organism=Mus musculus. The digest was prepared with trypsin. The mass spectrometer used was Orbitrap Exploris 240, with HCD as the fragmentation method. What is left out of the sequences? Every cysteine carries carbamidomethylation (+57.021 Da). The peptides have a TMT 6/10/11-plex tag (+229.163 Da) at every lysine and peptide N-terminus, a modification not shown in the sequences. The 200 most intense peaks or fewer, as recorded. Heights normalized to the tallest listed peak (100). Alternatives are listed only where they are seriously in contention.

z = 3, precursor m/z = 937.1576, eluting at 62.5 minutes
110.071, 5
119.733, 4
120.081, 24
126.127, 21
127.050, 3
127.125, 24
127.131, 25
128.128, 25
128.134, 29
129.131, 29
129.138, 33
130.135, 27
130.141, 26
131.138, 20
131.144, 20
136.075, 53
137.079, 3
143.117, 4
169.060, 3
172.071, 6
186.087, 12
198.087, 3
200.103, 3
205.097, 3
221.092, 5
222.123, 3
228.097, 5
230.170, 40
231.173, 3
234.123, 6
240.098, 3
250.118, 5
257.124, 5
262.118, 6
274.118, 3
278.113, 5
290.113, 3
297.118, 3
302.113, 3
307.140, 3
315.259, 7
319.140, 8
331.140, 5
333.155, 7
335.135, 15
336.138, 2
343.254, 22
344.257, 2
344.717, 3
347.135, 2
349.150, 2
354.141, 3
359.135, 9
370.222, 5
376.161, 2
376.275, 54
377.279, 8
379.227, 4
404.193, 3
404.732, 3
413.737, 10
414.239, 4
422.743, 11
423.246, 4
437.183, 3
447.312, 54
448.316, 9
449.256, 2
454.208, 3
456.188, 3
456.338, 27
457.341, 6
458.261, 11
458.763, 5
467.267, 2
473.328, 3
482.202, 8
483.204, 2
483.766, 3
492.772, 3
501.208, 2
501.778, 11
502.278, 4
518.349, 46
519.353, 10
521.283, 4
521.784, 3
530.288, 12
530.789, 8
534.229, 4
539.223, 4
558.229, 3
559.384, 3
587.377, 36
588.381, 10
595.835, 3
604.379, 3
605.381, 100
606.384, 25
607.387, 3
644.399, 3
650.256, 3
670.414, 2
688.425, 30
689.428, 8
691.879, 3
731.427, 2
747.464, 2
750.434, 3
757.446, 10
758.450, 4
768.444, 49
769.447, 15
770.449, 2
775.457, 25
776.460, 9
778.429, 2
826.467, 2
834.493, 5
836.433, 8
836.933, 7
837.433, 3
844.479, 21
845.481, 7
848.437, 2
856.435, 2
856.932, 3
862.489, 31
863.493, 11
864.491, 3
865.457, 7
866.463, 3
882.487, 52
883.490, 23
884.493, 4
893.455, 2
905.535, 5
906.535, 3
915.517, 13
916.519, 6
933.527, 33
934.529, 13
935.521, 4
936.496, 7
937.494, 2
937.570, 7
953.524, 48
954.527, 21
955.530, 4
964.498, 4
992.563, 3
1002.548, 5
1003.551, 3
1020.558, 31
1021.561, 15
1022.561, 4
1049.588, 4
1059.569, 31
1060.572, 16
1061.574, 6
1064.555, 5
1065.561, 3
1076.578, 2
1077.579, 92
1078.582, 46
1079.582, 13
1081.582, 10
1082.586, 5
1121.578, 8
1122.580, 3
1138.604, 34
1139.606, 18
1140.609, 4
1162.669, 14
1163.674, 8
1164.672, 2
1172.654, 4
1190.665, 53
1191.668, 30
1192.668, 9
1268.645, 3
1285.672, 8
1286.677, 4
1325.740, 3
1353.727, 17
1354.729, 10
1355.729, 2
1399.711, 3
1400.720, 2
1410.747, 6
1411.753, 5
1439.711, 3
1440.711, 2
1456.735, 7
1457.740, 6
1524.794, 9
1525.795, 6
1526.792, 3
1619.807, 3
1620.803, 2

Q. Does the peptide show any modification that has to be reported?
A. No, nothing to report.

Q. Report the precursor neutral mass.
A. Applying (m/z − 1.00728) × 3 yields 2808.451 Da.

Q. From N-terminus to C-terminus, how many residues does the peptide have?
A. The peptide has 23 residues.

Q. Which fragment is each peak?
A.
mz,ion
120.081,immonium F
126.127,reporter ion
127.125,reporter ion
127.131,reporter ion
128.128,reporter ion
128.134,reporter ion
129.131,reporter ion
129.138,reporter ion
130.135,reporter ion
130.141,reporter ion
131.138,reporter ion
131.144,reporter ion
136.075,immonium Y
137.079,immonium Y isotope
172.071,internal GN
186.087,internal GQ
200.103,internal QA
205.097,internal FG
221.092,internal YG
230.170,tag ion
231.173,tag ion isotope
234.123,internal NF-CO
250.118,internal NY-CO
257.124,internal GQA
262.118,internal NF
278.113,internal NY
315.259,a1
319.140,internal GNF
333.155,internal FGQ
335.135,internal YGN
336.138,internal YGN isotope
343.254,b1
344.257,b1 isotope
349.150,internal ANY
376.161,internal GNFG
376.275,y1
377.279,y1 isotope
404.193,internal FGQA
447.312,y2
448.316,y2 isotope
456.338,b2
457.341,b2 isotope
482.202,internal YGNF
483.204,internal YGNF isotope
518.349,y3
519.353,y3 isotope
559.384,a3
587.377,b3
588.381,b3 isotope
605.381,y4
606.384,y4 isotope
607.387,y4 2nd isotope
670.414,b4-H2O
688.425,b4
689.428,b4 isotope
747.464,a5
750.434,y5-H2O
757.446,b5-H2O
758.450,b5-H2O isotope
768.444,y5
769.447,y5 isotope
770.449,y5 2nd isotope
775.457,b5
776.460,b5 isotope
834.493,a6
844.479,b6-H2O
845.481,b6-H2O isotope
862.489,b6
863.493,b6 isotope
864.491,b6 2nd isotope
865.457,y6-NH3
866.463,y6-NH3 isotope
882.487,y6
883.490,y6 isotope
884.493,y6 2nd isotope
905.535,a7
906.535,a7 isotope
915.517,b7-H2O
916.519,b7-H2O isotope
933.527,b7
934.529,b7 isotope
953.524,y7
954.527,y7 isotope
955.530,y7 2nd isotope
992.563,a8
1002.548,b8-H2O
1003.551,b8-H2O isotope
1020.558,b8
1021.561,b8 isotope
1022.561,b8 2nd isotope
1049.588,a9
1059.569,b9-H2O
1060.572,b9-H2O isotope
1061.574,b9-H2O 2nd isotope
1064.555,y8-NH3
1065.561,y8-NH3 isotope
1077.579,b9
1078.582,b9 isotope
1079.582,b9 2nd isotope
1081.582,y8
1082.586,y8 isotope
1121.578,y9-NH3
1122.580,y9-NH3 isotope
1138.604,y9
1139.606,y9 isotope
1140.609,y9 2nd isotope
1162.669,a10
1163.674,a10 isotope
1164.672,a10 2nd isotope
1172.654,b10-H2O
1190.665,b10
1191.668,b10 isotope
1192.668,b10 2nd isotope
1268.645,y10-NH3
1285.672,y10
1286.677,y10 isotope
1325.740,a11
1353.727,b11
1354.729,b11 isotope
1355.729,b11 2nd isotope
1399.711,y11
1400.720,y11 isotope
1410.747,b12
1411.753,b12 isotope
1439.711,y12-NH3
1440.711,y12-NH3 isotope
1456.735,y12
1457.740,y12 isotope
1524.794,b13
1525.795,b13 isotope
1526.792,b13 2nd isotope
1619.807,y13
1620.803,y13 isotope

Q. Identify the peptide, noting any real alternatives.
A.
  ILMTSSASGIYGNFGQANYSAAK: very strong, 99%

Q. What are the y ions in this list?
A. y1, y2, y3, y4, y5, y6, y7, y8, y9, y10, y11, y12 and y13.

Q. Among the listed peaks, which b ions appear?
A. b1, b2, b3, b4, b5, b6, b7, b8, b9, b10, b11, b12 and b13.

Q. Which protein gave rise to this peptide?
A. Peroxisomal multifunctional enzyme type 2 (Hsd17b4, P51660), residues 146 to 168.